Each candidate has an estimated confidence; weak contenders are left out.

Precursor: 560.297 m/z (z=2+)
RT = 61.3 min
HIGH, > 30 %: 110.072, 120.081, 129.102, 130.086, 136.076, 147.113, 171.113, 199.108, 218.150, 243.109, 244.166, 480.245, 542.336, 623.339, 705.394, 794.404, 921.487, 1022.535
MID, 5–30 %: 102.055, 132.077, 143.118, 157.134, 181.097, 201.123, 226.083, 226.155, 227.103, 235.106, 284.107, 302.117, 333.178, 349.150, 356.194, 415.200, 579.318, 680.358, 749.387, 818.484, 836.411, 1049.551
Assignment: PTCLYGQLPK (confident)
Bond coverage: 7 of 9
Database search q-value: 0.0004
Neutral mass: 1118.579 Da
Order not fixed by the main ion series: G6-L8
Explained peaks:
y2	244.17
a2	171.11
y1	147.11
y1-H2O	129.10
y8	921.49
y9	1022.54
b2	199.11
y6	705.39
Y immonium	136.08
y1-NH3	130.09
y5	542.34
b3	302.12
b3-H2O	284.11
int(YGQ)	349.15
y2-H2O	226.16
y7	818.48
b4	415.20
b2-H2O	181.10

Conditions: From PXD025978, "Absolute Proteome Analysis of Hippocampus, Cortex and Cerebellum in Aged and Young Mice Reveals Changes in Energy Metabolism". Origin (species): Mus musculus. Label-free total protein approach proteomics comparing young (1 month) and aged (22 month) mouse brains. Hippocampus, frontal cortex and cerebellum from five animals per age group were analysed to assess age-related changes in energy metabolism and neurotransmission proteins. Sample conditions: strain: C57BL/10J; extract: SDS lysate, MED FASP LysC and trypsin digest. Proteins were cut into peptides with trypsin. The measurements used Q Exactive HF as the mass spectrometer and HCD for fragmentation.